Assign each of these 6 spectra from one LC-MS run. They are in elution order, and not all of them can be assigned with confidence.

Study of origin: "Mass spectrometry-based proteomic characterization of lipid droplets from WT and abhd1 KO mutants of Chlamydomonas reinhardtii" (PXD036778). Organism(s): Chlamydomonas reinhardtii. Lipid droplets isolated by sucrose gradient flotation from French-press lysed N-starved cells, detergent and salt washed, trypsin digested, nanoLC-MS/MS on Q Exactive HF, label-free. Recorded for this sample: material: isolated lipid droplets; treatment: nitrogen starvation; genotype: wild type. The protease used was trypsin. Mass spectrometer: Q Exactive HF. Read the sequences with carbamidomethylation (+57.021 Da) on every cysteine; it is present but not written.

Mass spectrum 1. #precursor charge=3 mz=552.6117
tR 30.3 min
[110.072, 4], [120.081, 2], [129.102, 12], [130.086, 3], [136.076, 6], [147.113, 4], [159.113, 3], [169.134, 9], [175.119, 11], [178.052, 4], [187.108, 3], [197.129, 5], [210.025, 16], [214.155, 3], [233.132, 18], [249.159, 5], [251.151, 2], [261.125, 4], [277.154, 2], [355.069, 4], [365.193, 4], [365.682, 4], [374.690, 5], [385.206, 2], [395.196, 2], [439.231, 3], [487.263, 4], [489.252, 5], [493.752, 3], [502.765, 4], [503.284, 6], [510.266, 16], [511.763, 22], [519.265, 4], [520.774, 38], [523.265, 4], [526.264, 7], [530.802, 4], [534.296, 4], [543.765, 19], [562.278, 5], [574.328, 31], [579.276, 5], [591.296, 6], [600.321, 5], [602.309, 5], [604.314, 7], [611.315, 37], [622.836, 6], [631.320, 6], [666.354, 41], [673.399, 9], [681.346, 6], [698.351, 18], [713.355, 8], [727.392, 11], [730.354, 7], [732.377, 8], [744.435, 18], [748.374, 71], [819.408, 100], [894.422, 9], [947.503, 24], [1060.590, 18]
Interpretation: M(+15.99)LSTM(+15.99)LKAHTATYR (firm)
Modifications: oxidation on M1 and oxidation on M5
Share of listed intensity explained: 55%
Peak labels: 110.072: immonium H; 136.076: immonium Y; 175.119: y1; 197.129: b2-CH4SO; 233.132: a2; 261.125: b2; 365.682: y6-H2O^2+; 374.690: y6^2+; 385.206: b4-CH4SO; 439.231: y3; 510.266: y4; 523.265: b9^2+; 530.802: y9^2+; 604.314: y10^2+; 611.315: y5; 666.354: y12-CH4SO^2+; 698.351: y12^2+; 730.354: y6-H2O; 748.374: y6; 819.408: y7; 947.503: y8; 1060.590: y9

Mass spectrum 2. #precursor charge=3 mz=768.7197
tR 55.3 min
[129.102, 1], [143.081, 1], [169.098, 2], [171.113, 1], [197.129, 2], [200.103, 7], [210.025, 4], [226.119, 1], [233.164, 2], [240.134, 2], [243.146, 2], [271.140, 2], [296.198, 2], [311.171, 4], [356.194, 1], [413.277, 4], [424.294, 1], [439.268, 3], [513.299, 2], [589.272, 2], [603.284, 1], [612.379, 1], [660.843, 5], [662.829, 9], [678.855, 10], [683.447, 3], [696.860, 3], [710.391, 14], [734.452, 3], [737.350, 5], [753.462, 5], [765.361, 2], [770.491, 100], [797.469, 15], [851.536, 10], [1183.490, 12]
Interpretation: AAGAPLESHSNSDSEPAAAKPVVV (good)
Modifications: none
Share of listed intensity explained: 12%
Peak labels: 143.081: b2; 200.103: b3; 243.146: a4; 271.140: b4; 413.277: y4; 683.447: y7; 851.536: y9

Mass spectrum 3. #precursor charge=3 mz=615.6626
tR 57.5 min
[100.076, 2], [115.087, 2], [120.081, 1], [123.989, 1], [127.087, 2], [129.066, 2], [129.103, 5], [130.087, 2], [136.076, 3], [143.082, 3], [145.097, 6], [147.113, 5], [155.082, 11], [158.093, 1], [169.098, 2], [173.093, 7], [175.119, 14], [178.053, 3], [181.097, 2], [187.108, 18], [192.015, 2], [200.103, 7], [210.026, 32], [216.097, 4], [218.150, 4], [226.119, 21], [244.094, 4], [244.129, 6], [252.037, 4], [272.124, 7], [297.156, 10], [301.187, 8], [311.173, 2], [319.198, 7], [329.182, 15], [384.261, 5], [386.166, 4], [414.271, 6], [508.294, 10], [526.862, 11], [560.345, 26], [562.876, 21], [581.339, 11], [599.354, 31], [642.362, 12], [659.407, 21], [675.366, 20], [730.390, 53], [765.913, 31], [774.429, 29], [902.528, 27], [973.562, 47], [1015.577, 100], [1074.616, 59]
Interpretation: ATAAAGAADATAKVNELTAK (firm)
Modifications: none
Share of listed intensity explained: 53%
Peak labels: 115.087: int. AA-CO; 129.066: int. AG; 129.103: y1-H2O; 130.087: y1-NH3; 143.082: int. AA; 145.097: a2; 147.113: y1; 155.082: b2-H2O; 173.093: b2; 200.103: int. AAG; 216.097: int. NE-CO; 218.150: y2; 226.119: b3-H2O; 244.094: int. NE; 244.129: b3; 297.156: b4-H2O; 301.187: y3-H2O; 319.198: y3; 329.182: y6-H2O^2+; 414.271: y4-H2O; 675.366: y6; 730.390: y15^2+; 765.913: y16^2+; 774.429: y7; 902.528: y8; 973.562: y9; 1074.616: y10

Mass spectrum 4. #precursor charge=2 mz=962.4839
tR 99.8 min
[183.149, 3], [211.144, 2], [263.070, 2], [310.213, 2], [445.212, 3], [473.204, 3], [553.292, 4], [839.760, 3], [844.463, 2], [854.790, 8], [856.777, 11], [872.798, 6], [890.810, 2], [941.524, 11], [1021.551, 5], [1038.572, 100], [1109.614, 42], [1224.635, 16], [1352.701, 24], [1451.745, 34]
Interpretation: DM(+15.99)PIVQDAPPPGGFPTIR (good)
Modifications: oxidation on M2
Share of listed intensity explained: 88%
Peak labels: 183.149: int. PI-CO; 211.144: int. PI; 263.070: b2; 310.213: int. PIV; 445.212: a4; 473.204: b4; 844.463: y8; 941.524: y9; 1021.551: y10-NH3; 1038.572: y10; 1109.614: y11; 1224.635: y12; 1352.701: y13; 1451.745: y14

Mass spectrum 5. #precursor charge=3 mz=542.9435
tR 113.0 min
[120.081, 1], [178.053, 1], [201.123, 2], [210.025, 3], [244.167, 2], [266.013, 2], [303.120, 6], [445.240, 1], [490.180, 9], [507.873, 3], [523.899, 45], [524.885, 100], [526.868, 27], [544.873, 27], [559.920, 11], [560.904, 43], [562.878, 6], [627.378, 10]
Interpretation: LSAGGEFFYLPSNPK (tentative)
Peak labels: 120.081: immonium F; 201.123: b2; 244.167: y2; 445.240: y4

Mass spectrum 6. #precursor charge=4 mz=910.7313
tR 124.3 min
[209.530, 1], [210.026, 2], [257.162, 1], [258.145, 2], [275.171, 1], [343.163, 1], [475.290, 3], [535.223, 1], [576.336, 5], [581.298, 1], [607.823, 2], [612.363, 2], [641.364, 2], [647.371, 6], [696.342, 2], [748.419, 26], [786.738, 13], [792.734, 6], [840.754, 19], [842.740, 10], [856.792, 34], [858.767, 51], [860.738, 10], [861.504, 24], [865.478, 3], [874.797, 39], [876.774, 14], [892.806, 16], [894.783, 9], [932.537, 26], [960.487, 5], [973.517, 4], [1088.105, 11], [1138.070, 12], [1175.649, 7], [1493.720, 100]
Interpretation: GLLGGDKPTGTFSFDPKLSVSSTTASGVALTATTVQK (good)
Modifications: none
Share of listed intensity explained: 46%
Peak labels: 257.162: y2-H2O; 258.145: y2-NH3; 275.171: y2; 343.163: int. LGGD; 475.290: y4; 576.336: y5; 641.364: b7; 647.371: y6; 748.419: y7; 861.504: y8; 932.537: y9; 1138.070: b23-H2O^2+; 1175.649: y12; 1493.720: b15